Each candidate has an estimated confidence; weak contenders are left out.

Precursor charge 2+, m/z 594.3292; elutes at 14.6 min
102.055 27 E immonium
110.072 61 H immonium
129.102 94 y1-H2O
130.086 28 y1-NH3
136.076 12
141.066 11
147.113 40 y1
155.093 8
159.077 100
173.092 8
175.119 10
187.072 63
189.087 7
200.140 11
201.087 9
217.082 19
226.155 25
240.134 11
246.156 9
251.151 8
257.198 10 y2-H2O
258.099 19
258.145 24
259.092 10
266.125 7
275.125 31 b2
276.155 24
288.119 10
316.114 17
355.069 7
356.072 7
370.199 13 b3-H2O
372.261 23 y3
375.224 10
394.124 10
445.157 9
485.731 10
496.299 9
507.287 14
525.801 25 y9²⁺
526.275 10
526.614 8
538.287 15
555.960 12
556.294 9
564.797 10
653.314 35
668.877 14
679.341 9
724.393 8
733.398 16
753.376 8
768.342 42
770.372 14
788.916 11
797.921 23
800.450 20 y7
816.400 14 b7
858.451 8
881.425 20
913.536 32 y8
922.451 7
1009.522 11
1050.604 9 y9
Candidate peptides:
1) HHLGLEEPKK	0.99
Calculated mass: 1186.6459 Da | Share of listed intensity explained: 35% | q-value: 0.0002 | Source protein: Insulin-like growth factor-binding protein 2 (IGFBP2, P18065) | Residues: 208-217 | Order taken from the database: G4-E7, P8-K9

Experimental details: Species in the dataset: Homo sapiens and Mycobacterium tuberculosis H37Rv. Experimental condition: material: exhaled breath condensate; extract: total protein, trypsin digest. Protease used: trypsin. Instrument: Q Exactive HF-X.